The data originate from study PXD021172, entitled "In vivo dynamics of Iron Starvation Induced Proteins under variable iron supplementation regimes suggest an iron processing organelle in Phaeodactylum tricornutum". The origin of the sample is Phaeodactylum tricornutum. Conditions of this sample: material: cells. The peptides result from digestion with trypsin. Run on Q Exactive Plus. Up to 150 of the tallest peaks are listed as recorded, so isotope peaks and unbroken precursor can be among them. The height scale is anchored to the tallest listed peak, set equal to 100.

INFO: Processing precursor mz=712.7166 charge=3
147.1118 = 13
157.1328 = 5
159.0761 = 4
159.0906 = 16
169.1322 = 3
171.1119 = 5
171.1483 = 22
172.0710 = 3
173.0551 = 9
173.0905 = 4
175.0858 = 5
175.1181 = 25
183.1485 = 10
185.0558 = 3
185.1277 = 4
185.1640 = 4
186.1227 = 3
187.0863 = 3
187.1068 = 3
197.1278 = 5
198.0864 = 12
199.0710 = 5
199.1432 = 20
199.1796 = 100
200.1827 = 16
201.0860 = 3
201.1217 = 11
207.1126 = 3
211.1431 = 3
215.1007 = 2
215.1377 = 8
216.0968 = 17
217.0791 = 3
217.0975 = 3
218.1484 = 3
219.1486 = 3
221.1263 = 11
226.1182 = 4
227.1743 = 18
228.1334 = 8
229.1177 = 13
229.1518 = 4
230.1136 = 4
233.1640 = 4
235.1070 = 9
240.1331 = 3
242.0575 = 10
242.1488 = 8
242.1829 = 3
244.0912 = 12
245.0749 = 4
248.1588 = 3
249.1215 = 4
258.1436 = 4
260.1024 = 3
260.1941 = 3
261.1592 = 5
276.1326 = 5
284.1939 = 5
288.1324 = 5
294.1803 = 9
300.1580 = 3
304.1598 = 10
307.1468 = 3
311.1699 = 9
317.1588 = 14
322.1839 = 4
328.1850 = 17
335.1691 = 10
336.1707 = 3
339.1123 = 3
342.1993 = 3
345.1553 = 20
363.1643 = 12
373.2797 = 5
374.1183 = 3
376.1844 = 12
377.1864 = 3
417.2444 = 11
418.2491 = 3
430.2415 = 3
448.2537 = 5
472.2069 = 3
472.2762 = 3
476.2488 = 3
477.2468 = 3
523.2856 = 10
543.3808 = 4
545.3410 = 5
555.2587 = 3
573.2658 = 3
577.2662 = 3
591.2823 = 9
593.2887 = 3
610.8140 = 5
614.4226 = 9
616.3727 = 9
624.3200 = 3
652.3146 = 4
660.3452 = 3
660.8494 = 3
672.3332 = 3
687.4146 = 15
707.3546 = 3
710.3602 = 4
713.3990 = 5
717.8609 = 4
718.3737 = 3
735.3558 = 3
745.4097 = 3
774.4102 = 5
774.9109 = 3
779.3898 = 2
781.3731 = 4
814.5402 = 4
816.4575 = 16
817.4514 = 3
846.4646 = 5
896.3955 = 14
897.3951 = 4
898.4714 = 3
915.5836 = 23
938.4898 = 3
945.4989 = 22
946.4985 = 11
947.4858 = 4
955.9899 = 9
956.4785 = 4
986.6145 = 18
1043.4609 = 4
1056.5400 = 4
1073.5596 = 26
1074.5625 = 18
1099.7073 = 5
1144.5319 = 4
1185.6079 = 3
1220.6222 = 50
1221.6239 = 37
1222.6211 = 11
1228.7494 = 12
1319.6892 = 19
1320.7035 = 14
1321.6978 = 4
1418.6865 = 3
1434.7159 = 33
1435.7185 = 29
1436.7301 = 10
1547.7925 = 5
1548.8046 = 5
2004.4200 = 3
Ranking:
  IIGGTFIDVFQEEAAKIER: firm
PTMs: none; Chemical formula: C97H154N24O30; Calculated mass: 2135.1263 Da; Mass error: +0.8 ppm; Intensity explained: 51%; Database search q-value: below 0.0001; Source protein: GMP synthase [glutamine-hydrolyzing] (PHATRDRAFT_27735, B7G0I5); Position in protein: 320-338; Organism: Phaeodactylum tricornutum; Measured neutral mass: 2135.128 Da
Labelled peaks: y1 at 175.1181; internal-GGT-H2O at 198.0864; a2 at 199.1796; a2 isotope at 200.1827; internal-GGT at 216.0968; internal-GGT isotope at 217.0975; b2 at 227.1743; internal-IGG at 228.1334; b3 at 284.1939; y2 at 304.1598; internal-IDV at 328.1850; internal-GGTF at 363.1643; internal-FID at 376.1844; internal-FID isotope at 377.1864; y3 at 417.2444; y3 isotope at 418.2491; y4 at 545.3410; y10^2+ at 610.8140; y5 at 616.3727; y11^2+ at 660.3452; y11^2+ isotope at 660.8494; y6 at 687.4146; y12^2+ at 717.8609; y13^2+ at 774.4102; y13^2+ isotope at 774.9109; y7 at 816.4575; y15^2+ at 898.4714; y8 at 945.4989; y8 isotope at 946.4985; y9-NH3 at 1056.5400; y9 at 1073.5596; y9 isotope at 1074.5625; y10 at 1220.6222; y10 isotope at 1221.6239; y10 2nd isotope at 1222.6211; y11 at 1319.6892; y11 isotope at 1320.7035; y11 2nd isotope at 1321.6978; y12 at 1434.7159; y12 isotope at 1435.7185; y12 2nd isotope at 1436.7301; y13 at 1547.7925; y13 isotope at 1548.8046